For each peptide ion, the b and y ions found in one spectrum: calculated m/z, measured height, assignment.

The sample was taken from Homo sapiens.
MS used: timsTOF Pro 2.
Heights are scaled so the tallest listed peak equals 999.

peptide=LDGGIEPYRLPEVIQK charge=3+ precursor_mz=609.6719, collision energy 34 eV
857.462; I=613 y15^2
840.951; I=524 b15^2
799.949; I=801 y14^2
771.438; I=445 y13^2
720.380; I=356 b13^2
686.385; I=999 y11^2
621.864; I=504 y10^2
487.324; I=722 y4
388.255; I=544 y3
229.118; I=663 b2

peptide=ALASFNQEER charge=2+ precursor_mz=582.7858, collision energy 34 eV
980.443; I=660 y8
909.406; I=458 y7
822.374; I=999 y6
675.306; I=843 y5
561.263; I=660 y4
433.204; I=532 y3
304.162; I=788 y2

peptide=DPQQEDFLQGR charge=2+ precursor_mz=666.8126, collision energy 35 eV
1120.538; I=506 y9
992.480; I=323 y8
973.426; I=211 b8
864.421; I=427 y7
860.342; I=203 b7
735.378; I=564 y6
713.274; I=224 b6
620.352; I=319 y5
598.247; I=199 b5
473.283; I=199 y4
469.204; I=37 b4
360.199; I=37 y3
341.146; I=303 b3
232.140; I=999 y2
213.087; I=245 b2

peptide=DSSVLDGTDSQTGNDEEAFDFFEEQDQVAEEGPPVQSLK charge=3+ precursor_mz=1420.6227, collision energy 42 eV
1499.167; I=534 y26^2
1253.674; I=87 y12
1220.071; I=534 y21^2
1206.512; I=242 b12
1154.605; I=213 y11
1105.464; I=562 b11
1083.568; I=194 y10
954.525; I=543 y9
941.955; I=854 y17^2
890.374; I=398 b9
825.483; I=601 y8
775.347; I=388 b8
768.461; I=999 y7
691.370; I=504 y13^2
617.278; I=611 b6
502.251; I=475 b5
475.287; I=271 y4

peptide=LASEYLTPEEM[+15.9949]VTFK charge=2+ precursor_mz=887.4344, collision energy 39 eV
1373.666; I=202 y11
1210.602; I=686 y10
1097.518; I=959 y9
996.471; I=949 y8
899.418; I=303 y7
778.398; I=515 b7
770.375; I=616 y6
677.350; I=999 b6
641.333; I=494 y5
564.266; I=404 b5
401.203; I=414 b4

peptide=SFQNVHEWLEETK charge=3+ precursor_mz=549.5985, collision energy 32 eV
1071.510; I=669 y8
934.452; I=453 y7
805.409; I=639 y6
780.378; I=258 y12^2
700.318; I=906 b11^2
619.330; I=330 y5
536.259; I=999 y8^2
506.246; I=628 y4
377.203; I=350 y3
248.160; I=93 y2
235.108; I=793 b2